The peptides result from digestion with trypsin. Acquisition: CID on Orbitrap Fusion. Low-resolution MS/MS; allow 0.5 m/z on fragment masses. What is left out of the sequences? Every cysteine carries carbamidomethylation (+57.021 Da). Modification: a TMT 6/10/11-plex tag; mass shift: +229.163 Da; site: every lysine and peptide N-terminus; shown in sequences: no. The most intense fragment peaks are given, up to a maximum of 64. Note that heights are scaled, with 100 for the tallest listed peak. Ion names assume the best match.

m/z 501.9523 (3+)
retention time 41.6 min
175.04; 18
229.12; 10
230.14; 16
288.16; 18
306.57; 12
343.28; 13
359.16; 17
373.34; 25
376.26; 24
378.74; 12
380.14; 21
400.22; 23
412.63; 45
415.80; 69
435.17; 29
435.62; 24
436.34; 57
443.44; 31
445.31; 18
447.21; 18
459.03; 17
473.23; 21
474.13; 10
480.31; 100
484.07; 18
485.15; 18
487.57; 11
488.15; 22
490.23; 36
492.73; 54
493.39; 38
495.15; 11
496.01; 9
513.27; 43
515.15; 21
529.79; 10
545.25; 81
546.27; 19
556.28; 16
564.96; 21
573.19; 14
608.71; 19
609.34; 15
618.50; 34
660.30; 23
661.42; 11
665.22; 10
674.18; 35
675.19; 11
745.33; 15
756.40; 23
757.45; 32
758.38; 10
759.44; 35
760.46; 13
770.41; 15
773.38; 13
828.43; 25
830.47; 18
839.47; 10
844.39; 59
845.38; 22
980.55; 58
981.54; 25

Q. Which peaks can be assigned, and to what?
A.
* 175.04 = y1
* 288.16 = y2
* 343.28 = b1
* 359.16 = y3
* 373.34 = y7++
* 415.80 = b6++
* 480.31 = b7++
* 488.15 = y4
* 495.15 = y9++
* 515.15 = b3
* 545.25 = y5
* 546.27 = y5 13C
* 608.71 = b10++
* 665.22 = b11++
* 674.18 = y6
* 675.19 = y6 13C
* 745.33 = y7
* 759.44 = b5
* 760.46 = b5 13C
* 830.47 = b6

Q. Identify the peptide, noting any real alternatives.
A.
1) LATPFAEGEALR [99%]

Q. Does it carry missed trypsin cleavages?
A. No missed sites.

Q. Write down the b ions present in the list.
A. b1, b3, b5, b6, b7, b10 and b11.

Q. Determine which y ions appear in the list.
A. y1, y2, y3, y4, y5, y6, y7 and y9.